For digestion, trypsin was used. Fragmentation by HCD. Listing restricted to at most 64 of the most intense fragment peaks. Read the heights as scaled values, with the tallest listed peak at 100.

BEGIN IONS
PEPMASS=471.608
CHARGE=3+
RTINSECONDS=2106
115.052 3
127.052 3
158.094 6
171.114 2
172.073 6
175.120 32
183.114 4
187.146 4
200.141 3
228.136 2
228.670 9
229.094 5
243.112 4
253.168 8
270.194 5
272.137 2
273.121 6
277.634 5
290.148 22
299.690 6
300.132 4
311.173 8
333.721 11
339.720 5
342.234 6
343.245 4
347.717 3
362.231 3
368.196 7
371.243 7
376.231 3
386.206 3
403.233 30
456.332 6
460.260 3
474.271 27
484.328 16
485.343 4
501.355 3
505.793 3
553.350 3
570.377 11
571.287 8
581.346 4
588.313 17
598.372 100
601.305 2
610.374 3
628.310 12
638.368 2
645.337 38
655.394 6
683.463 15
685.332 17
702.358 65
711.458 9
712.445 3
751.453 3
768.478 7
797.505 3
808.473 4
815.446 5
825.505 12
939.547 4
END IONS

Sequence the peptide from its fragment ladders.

The neutral mass of the precursor (m/z 471.608, 3+) is 1411.802 Da.

y ions in order from the C-terminus, measured from water plus a proton (19.018):
y1 175.120: +156.102 = R
y2 290.148: +115.028 = D
y3 403.233: +113.085 = L/I
y4 474.271: +71.038 = A
y5 588.313: +114.042 = N
y6 645.337: +57.024 = G
y7 702.358: +57.021 = G
y8 815.446: +113.088 = L/I
Last y -> MH+ (whole peptide): 597.36 = a gap (residues unknown)

Take a proton (1.007) as the start and read the b series from the N-terminus:
b2 270.194: +269.187 = perhaps L/I + R (order unknown)
b3 371.243: +101.049 = T
b4 484.328: +113.085 = L/I
b5 598.372: +114.044 = N
b6 711.458: +113.086 = L/I
b7 768.478: +57.020 = G
b8 825.505: +57.027 = G
b9 939.547: +114.042 = N

That gives <269.187>TLNLGGNALDR; these steps do not settle the rest. Read L as L or I.

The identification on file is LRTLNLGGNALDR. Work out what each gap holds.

The gap of 269.187 is LR, calculated 269.185.
Its calculated mass is 1411.790 Da, and the precursor gives 1411.802.

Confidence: secure
Peaks accounted for: int GG (115.052), y1-NH3 (158.094), int LG (171.114), int GN (172.073), y1 (175.120), int LN-CO (200.141), int LN (228.136), int GGN (229.094), int GNA (243.112), b2-NH3 (253.168), b2 (270.194), y2-H2O (272.137), y2-NH3 (273.121), y2 (290.148), b5++ (299.690), int GGNA (300.132), a3 (343.245), b6-NH3++ (347.717), b3 (371.243), b7-NH3++ (376.231), y3-NH3 (386.206), y3 (403.233), a4 (456.332), y4 (474.271), b4 (484.328), b10++ (505.793), a5 (570.377), y5-NH3 (571.287), b5-NH3 (581.346), y5 (588.313), b5 (598.372), y6-NH3 (628.310), y6 (645.337), a6 (683.463), y7-NH3 (685.332), y7 (702.358), b6 (711.458), b7-NH3 (751.453), b7 (768.478), a8 (797.505), b8-NH3 (808.473), y8 (815.446), b8 (825.505), b9 (939.547)